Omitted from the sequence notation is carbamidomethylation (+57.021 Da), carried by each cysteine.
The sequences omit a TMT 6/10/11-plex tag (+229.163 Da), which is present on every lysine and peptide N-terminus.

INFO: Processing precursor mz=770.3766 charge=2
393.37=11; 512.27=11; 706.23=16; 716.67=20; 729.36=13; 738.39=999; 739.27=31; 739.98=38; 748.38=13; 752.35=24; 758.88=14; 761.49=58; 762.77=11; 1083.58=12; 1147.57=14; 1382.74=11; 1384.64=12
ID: YFM[Oxidation]TGGSQTFR (tentative, 60%)
Neutral mass: 1538.739 Da
Ions assigned:
752.35 → y7
761.49 → precursor-H2O^2+

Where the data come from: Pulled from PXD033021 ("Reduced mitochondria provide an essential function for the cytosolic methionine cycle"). The sample is from Paratrimastix pyriformis. Experimental condition: material: cells; tmt channels: differential centrifugation subcellular fractions (LOPIT). Proteins were cut into peptides with trypsin. Instrument: Orbitrap Fusion (fragmentation by CID). Fragments were measured at unit resolution, so match them within 0.5 m/z.